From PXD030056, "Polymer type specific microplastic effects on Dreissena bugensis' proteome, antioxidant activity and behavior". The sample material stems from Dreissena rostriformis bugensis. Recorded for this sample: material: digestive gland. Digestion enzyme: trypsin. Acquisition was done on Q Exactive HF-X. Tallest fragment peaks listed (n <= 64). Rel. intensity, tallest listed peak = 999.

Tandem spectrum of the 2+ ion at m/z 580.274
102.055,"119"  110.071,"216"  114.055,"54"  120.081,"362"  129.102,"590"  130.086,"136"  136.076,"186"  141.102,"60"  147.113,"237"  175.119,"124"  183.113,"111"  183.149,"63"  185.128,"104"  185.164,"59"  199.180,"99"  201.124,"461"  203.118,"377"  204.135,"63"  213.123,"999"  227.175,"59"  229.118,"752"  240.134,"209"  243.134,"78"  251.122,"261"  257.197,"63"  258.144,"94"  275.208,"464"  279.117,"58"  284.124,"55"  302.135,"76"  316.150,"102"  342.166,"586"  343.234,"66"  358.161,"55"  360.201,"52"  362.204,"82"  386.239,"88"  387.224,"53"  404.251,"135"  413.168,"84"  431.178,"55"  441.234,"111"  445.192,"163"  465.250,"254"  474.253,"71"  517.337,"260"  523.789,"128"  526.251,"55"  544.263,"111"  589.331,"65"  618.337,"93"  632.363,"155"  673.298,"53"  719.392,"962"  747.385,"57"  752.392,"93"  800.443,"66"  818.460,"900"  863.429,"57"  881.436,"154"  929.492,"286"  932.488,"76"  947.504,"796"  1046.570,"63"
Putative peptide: FMEYNLNTK
Estimated confidence: very likely, 90%
Molecular formula: C52H78N12O16S | Calculated mass: 1158.5379 Da | From protein: Prefoldin subunit 3 (DPMN_040951, A0A9D4HVI8) | Observed mass: 1158.533 Da | Order not fixed by the main ion series: F1-M2, N5-L6, N7-T8
Peak labels:
102.055,"119"[imm. E]  110.071,"216"[?]  114.055,"54"[?]  120.081,"362"[imm. F]  129.102,"590"[y1-H2O]  130.086,"136"[y1-NH3]  136.076,"186"[imm. Y]  141.102,"60"[?]  147.113,"237"[y1]  175.119,"124"[?]  183.113,"111"[?]  183.149,"63"[?]  185.128,"104"[?]  185.164,"59"[?]  199.180,"99"[?]  201.124,"461"[?]  203.118,"377"[?]  204.135,"63"[?]  213.123,"999"[?]  227.175,"59"[?]  229.118,"752"[?]  240.134,"209"[?]  243.134,"78"[?]  251.122,"261"[a2]  257.197,"63"[?]  258.144,"94"[?]  275.208,"464"[?]  279.117,"58"[b2]  284.124,"55"[?]  302.135,"76"[?]  316.150,"102"[?]  342.166,"586"[?]  343.234,"66"[?]  358.161,"55"[?]  360.201,"52"[?]  362.204,"82"[y3]  386.239,"88"[?]  387.224,"53"[?]  404.251,"135"[?]  413.168,"84"[?]  431.178,"55"[?]  441.234,"111"[?]  445.192,"163"[?]  465.250,"254"[?]  474.253,"71"[?]  517.337,"260"[?]  523.789,"128"[?]  526.251,"55"[?]  544.263,"111"[?]  589.331,"65"[y5]  618.337,"93"[?]  632.363,"155"[?]  673.298,"53"[?]  719.392,"962"[?]  747.385,"57"[?]  752.392,"93"[y6]  800.443,"66"[?]  818.460,"900"[?]  863.429,"57"[y7-H2O]  881.436,"154"[y7]  929.492,"286"[?]  932.488,"76"[?]  947.504,"796"[?]  1046.570,"63"[?]